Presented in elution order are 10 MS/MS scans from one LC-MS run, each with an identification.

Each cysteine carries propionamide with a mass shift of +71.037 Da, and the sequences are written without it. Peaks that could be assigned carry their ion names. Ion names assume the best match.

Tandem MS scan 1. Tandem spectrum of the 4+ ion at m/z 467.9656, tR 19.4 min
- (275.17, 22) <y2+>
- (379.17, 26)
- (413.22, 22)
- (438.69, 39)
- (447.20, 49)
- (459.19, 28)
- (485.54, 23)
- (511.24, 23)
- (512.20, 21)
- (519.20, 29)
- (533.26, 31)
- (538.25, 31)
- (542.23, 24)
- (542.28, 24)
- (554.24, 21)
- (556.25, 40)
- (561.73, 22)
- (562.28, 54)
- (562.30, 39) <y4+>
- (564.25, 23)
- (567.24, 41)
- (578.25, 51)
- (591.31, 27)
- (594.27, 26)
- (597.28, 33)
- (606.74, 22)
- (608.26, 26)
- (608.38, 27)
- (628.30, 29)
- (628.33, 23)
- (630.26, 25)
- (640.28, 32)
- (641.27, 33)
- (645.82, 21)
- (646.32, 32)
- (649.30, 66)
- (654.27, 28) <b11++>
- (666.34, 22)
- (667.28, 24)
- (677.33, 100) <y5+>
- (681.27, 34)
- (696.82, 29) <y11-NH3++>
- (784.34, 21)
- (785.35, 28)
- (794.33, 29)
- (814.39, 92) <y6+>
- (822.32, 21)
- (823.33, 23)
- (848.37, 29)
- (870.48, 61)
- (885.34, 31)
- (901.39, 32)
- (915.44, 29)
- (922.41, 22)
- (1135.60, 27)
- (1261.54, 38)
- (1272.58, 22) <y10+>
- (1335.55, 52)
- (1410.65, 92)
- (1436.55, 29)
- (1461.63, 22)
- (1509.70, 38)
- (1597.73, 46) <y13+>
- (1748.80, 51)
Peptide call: CPSTHSEELHDCIQK
Confidence: high, 90%
Order not fixed by the main ion series: C1-P2, S3-H5, S6-L9, C12-I13, Q14-K15

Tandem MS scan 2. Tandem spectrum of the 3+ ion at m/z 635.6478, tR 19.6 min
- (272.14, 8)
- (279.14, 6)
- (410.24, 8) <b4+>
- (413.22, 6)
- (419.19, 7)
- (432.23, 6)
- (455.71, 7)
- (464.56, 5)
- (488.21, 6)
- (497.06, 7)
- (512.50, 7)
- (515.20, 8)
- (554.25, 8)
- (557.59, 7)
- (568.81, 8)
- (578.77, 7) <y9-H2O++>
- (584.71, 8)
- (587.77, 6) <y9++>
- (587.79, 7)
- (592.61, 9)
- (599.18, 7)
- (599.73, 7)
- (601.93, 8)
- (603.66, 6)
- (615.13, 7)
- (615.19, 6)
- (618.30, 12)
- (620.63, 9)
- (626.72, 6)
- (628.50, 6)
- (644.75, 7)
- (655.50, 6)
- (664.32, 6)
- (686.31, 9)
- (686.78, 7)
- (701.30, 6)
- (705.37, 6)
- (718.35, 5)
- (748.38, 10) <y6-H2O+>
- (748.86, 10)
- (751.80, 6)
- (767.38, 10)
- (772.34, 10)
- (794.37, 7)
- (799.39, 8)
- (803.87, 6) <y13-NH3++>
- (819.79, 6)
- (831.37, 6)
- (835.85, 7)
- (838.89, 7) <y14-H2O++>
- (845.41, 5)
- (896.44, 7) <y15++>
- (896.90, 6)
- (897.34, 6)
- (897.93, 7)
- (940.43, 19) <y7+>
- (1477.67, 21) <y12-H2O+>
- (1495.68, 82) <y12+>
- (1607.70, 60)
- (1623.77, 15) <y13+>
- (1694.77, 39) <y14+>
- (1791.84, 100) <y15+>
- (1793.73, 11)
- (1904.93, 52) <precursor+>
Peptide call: LPAQPSHPHCVNNTYR
Confidence: high, 90%
Order not fixed by the main ion series: P5-H7, P8-H9, C10-R16

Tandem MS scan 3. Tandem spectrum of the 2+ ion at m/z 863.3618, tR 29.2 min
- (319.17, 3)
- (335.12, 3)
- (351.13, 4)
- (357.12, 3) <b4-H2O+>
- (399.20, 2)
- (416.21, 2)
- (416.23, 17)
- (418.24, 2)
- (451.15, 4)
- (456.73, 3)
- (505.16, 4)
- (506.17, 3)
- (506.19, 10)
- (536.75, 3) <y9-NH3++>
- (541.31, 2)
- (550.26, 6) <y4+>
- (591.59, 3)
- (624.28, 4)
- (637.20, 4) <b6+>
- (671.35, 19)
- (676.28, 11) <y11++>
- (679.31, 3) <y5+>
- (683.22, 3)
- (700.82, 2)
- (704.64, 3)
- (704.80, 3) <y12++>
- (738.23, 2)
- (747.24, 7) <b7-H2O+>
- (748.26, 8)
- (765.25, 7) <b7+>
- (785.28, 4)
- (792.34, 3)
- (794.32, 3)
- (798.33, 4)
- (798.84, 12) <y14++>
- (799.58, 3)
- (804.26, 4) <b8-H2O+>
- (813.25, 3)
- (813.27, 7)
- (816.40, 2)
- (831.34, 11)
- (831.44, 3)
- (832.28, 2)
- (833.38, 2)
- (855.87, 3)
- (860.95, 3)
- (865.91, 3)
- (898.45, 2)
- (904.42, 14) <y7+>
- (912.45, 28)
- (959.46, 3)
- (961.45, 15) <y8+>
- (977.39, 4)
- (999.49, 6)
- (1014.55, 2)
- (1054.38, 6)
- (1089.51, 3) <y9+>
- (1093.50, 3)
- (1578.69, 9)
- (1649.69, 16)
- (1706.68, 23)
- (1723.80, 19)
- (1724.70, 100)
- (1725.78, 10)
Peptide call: EGMGM[Oxidation]DQGPQEM[Oxidation]IDR
Confidence: high, 90%
Order not fixed by the main ion series: G2-M3, M5-D6, P9-Q10, M12-R15

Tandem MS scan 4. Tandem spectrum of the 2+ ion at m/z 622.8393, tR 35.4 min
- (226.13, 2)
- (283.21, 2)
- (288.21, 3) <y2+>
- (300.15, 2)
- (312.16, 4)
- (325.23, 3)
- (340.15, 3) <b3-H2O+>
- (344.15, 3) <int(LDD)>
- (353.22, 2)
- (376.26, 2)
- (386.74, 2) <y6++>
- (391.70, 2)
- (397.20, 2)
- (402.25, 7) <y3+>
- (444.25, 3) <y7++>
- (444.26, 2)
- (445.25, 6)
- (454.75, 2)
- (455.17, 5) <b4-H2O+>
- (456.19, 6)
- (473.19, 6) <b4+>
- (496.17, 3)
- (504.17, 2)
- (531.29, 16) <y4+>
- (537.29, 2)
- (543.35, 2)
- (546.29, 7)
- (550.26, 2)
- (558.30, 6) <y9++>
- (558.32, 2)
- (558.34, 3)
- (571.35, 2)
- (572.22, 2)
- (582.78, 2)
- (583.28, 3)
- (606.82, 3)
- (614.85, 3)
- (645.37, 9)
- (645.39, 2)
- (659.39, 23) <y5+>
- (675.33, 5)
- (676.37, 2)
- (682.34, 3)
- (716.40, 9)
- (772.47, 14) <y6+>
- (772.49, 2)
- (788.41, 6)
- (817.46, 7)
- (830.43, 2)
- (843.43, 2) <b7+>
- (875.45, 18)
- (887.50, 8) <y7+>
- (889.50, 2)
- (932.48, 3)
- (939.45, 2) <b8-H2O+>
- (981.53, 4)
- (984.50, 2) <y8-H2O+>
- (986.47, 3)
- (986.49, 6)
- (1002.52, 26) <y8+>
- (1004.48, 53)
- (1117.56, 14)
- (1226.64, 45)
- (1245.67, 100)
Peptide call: ELDDLKENLR
Confidence: high, 90%
Order not fixed by the main ion series: L9-R10

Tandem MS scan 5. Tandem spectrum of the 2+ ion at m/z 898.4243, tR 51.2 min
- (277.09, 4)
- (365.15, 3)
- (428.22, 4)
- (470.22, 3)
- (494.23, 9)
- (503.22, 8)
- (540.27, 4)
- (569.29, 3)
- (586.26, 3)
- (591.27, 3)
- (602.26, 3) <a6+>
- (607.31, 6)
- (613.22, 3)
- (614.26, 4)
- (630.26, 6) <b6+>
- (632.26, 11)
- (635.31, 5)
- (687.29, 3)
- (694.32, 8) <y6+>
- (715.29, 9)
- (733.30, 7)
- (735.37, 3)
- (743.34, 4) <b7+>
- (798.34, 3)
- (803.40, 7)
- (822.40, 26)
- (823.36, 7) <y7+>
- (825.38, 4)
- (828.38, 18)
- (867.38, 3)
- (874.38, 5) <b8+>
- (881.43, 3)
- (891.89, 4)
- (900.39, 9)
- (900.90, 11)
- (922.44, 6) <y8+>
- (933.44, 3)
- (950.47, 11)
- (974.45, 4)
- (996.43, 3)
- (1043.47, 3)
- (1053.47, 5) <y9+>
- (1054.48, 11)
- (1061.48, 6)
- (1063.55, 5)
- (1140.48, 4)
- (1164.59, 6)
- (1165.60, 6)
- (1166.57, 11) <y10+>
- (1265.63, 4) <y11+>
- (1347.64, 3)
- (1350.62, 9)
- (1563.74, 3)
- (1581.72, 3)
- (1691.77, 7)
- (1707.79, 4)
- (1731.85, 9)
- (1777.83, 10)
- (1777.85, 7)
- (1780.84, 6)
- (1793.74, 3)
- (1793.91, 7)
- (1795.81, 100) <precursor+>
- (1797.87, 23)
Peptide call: CPGSDVIMVENANYGR
Confidence: high, 90%
Order not fixed by the main ion series: C1-D5, N11-R16

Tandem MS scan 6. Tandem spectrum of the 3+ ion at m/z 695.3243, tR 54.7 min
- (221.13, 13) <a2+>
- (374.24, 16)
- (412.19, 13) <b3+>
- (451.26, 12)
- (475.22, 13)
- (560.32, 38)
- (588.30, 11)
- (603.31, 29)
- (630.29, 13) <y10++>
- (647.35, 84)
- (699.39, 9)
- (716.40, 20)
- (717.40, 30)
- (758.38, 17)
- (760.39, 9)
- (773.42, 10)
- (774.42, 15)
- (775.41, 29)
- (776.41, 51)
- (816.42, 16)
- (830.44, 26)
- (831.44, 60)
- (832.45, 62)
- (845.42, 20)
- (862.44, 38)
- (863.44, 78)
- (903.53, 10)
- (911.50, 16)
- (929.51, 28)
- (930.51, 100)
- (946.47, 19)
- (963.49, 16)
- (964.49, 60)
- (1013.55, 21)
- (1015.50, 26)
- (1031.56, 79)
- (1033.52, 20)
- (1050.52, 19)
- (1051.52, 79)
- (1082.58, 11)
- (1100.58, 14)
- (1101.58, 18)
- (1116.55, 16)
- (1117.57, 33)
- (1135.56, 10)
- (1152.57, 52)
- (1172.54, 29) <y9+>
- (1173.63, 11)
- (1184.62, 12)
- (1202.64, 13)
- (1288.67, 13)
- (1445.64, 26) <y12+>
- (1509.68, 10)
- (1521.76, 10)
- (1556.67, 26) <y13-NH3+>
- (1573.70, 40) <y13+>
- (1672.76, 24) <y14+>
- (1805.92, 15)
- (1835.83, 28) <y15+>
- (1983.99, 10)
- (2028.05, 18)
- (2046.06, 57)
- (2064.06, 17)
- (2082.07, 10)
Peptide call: TFYVQADSPEEM[Oxidation]HSWIK
Confidence: high, 90%
Order not fixed by the main ion series: T1-F2, A6-D7, P9-K17

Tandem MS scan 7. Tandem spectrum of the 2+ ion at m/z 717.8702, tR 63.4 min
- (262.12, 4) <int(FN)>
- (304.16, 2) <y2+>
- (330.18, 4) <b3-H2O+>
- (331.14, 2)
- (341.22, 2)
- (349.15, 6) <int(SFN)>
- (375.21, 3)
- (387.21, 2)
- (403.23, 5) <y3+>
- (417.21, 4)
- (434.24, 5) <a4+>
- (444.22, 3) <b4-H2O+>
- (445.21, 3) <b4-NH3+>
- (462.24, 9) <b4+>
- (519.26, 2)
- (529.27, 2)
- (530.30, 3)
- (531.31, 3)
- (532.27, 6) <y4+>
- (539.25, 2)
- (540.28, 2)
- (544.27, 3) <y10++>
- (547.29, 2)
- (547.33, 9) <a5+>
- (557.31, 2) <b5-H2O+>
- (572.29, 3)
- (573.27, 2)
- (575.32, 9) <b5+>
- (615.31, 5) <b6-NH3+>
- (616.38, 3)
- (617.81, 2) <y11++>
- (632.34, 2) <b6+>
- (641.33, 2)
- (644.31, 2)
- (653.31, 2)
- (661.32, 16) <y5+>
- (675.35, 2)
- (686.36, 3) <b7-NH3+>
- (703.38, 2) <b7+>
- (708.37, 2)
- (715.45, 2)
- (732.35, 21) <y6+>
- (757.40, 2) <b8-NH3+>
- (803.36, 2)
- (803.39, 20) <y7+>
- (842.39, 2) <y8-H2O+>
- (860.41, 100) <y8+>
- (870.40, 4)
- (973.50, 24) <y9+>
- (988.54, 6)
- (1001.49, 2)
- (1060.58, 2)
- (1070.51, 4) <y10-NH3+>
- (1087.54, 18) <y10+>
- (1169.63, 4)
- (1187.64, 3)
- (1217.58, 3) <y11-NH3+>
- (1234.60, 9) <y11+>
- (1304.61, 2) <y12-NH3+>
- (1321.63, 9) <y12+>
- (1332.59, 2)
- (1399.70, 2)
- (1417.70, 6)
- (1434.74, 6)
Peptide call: ISFNLGAAEEVER
Confidence: very high, 99%
Order not fixed by the main ion series: E12-R13

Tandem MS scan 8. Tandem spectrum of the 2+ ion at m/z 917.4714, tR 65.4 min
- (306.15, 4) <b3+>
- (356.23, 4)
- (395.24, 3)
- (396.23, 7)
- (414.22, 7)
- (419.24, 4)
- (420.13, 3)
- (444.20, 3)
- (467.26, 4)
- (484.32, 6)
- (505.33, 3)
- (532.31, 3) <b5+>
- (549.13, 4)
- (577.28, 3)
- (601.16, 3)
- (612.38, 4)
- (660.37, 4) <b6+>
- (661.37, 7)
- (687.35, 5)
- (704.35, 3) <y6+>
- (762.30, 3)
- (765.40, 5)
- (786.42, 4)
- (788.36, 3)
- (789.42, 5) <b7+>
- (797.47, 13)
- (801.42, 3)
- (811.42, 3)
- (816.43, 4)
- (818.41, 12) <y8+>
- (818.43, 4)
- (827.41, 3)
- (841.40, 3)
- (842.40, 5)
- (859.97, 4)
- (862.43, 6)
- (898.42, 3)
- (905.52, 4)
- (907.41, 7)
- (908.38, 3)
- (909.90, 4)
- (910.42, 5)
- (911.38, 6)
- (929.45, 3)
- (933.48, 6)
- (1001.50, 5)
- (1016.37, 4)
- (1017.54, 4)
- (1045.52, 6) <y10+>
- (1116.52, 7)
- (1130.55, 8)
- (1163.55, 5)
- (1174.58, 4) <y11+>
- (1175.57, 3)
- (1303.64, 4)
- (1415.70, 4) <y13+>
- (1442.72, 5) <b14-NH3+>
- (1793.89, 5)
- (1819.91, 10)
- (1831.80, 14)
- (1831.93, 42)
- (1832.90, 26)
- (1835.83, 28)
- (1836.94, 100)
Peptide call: AYALLQEQVGGTLDAER
Confidence: high, 90%
Order not fixed by the main ion series: A1-A3, Q8-V9, T12-R17

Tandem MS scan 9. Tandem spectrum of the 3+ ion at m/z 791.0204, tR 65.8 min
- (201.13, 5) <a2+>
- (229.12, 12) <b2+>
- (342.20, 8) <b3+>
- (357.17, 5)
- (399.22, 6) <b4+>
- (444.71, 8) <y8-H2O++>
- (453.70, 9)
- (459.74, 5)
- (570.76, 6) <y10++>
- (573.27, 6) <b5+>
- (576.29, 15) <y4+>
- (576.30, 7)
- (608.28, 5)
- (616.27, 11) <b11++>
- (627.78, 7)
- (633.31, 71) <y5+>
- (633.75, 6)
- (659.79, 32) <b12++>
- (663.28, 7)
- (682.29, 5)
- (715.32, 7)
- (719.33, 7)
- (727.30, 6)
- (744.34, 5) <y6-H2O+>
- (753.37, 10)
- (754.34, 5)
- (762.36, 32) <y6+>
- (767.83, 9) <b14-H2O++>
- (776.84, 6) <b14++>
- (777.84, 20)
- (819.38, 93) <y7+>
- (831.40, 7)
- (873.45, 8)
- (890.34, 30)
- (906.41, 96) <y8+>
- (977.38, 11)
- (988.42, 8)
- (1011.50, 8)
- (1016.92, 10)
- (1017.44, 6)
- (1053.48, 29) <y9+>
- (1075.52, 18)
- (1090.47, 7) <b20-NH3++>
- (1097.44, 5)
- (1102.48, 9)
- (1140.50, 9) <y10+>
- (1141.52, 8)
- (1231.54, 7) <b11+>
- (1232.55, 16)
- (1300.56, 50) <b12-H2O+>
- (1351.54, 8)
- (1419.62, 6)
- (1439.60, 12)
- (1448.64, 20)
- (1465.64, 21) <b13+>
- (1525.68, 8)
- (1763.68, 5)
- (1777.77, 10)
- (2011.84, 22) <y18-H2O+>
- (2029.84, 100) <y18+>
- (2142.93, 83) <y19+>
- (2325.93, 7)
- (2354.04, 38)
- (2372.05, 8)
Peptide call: DLLGCFHSGTESFSGEGCQVR
Confidence: very high, 99%
Order not fixed by the main ion series: D1-L2, F6-E11, C18-R21

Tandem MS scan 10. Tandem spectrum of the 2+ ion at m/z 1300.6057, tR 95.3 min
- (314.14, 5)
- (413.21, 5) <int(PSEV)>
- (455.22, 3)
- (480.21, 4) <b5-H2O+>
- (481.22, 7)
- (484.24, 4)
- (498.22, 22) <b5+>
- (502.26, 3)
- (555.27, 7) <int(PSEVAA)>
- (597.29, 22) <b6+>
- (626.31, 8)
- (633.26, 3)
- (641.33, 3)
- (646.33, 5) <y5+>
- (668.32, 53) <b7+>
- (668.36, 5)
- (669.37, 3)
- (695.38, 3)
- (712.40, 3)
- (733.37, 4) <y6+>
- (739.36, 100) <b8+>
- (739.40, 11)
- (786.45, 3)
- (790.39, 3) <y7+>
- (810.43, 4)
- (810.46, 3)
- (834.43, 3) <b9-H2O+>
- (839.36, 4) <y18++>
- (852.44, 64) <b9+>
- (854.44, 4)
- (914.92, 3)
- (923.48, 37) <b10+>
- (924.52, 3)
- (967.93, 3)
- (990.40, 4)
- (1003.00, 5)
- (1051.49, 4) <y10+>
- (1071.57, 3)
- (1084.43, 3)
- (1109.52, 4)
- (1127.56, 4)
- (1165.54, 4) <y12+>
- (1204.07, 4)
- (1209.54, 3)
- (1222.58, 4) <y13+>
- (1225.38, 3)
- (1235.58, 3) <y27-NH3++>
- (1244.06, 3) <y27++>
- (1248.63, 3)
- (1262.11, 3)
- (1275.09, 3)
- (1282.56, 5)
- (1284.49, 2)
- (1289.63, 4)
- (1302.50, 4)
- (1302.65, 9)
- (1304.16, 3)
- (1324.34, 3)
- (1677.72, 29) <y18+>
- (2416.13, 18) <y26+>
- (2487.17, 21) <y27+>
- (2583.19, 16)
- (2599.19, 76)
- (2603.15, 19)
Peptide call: [Acetyl]-AAPSEVAAIAPGEGDGGGGGFGSWLDGR
Confidence: very high, 99%
Order not fixed by the main ion series: P3-E5, P11-D15, G19-F21, W24-R28

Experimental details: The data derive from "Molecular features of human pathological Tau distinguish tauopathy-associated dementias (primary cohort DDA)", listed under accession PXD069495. The sample comes from Homo sapiens. Cortex homogenised, sarkosyl-insoluble fraction isolated by ultracentrifugation, FASP trypsin digestion with acrylamide alkylation, C18 desalting; nanoElute C18 90 min gradient on timsTOF Pro in DDA-PASEF mode. Sample conditions: material: cerebral cortex; clinical group: chronic traumatic encephalopathy; extract: sarkosyl-insoluble fraction. Protease used: trypsin. The instrument in this experiment was timsTOF Pro.